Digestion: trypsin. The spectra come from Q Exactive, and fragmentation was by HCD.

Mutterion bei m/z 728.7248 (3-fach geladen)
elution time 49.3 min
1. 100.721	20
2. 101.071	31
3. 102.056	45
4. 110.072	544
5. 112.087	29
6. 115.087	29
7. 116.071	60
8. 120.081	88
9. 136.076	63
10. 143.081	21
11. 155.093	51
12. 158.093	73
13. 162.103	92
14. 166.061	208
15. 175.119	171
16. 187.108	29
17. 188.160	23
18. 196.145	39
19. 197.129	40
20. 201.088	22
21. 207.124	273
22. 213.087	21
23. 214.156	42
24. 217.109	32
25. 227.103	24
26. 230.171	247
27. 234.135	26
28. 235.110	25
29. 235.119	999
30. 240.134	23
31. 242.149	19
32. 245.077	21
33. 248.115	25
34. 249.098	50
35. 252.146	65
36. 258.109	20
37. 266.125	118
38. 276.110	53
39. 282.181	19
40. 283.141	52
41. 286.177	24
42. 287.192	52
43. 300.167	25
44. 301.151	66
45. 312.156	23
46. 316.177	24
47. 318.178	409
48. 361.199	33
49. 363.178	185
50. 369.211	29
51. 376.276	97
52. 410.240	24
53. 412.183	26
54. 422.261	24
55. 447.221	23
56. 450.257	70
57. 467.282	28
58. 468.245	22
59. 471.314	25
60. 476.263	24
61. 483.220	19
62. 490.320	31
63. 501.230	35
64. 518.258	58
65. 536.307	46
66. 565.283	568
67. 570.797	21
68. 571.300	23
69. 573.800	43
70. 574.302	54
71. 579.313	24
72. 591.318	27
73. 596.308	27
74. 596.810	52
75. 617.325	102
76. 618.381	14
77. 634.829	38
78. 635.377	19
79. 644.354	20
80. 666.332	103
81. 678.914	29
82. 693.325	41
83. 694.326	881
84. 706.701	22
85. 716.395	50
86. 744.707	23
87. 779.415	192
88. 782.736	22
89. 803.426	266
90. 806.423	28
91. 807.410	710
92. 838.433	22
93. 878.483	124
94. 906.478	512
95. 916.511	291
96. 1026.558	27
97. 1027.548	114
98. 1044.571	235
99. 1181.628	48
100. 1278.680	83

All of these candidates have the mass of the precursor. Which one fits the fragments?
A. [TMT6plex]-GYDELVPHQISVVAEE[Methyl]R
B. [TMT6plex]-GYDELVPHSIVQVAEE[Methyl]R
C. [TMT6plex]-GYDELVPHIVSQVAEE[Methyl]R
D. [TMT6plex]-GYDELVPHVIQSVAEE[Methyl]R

Answer: A ([TMT6plex]-GYDELVPHQISVVAEE[Methyl]R). Matched b and y fragment ions: 20 for A, 16 for B, 16 for C and 16 for D.

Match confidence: strong, 90%
Matched peaks: 235.119 internal PH | 694.326 b4 | 807.410 b5 | 565.283 b3 | 110.072 imm. H | 906.478 b6 | 318.178 y2 | 916.511 y8 | 207.124 internal PH-CO | 803.426 y7 | 230.171 tag ion | 1044.571 y9 | 779.415 a5 | 363.178 internal PHQ | 175.119 y1 | 878.483 a6 | 266.125 internal HQ | 1027.548 y9-NH3 | 666.332 a4 | 617.325 y5 | 1278.680 y11 | 158.093 y1-NH3 | 450.257 b2 | 301.151 y2-NH3 | 136.076 imm. Y | 518.258 y4 | 287.192 b1 | 716.395 y6 | 1181.628 y10 | 102.056 imm. E | 214.156 internal QI-CO | 197.129 internal VP | 634.829 b9++ | 501.230 y4-NH3 | 101.071 imm. Q | 112.087 imm. R-NH3 | 187.108 internal SV | 1026.558 y9-H2O | 591.318 y10++ | 300.167 y2-H2O | 422.261 a2 | 286.177 internal SVV | 476.263 internal PHQI | 571.300 b8++ isotope | 447.221 y3 | 201.088 internal AE | 245.077 internal DE | 570.797 b8++ | 242.149 internal QI